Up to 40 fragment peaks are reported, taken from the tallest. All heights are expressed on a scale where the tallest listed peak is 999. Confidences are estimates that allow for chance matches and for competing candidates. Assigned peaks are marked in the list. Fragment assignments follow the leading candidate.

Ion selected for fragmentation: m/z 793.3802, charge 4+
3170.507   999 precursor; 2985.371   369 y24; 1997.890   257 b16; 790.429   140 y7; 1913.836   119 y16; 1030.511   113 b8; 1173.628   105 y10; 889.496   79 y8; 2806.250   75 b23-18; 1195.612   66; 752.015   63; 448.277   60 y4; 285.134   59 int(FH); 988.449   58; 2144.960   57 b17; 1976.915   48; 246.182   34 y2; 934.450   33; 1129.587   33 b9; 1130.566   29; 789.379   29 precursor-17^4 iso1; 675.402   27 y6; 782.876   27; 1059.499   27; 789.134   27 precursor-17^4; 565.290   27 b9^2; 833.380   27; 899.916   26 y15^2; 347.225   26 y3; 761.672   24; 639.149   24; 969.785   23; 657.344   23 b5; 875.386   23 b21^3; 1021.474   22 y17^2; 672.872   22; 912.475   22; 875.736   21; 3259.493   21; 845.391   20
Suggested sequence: GKWERPFEVKDTEEEDFHVDQVTTVK and a sodium ion in place of a proton (+21.982 Da), position not fixed by the fragments
Conf.: 90%
Organism: Homo sapiens

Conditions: In terms of species, the sample is from Homo sapiens. CSF 50 ul, RapigestSF denaturation, DTT reduction, IAM alkylation, overnight trypsin digestion, desalting; nanoLC (EASY-nLC 1000) Q Exactive Plus, 120 min gradient, DDA HCD. The sample: material: cerebrospinal fluid. The proteins underwent trypsin digestion. Fragment peaks have been charge-reduced to 1+ wherever their charge could be determined.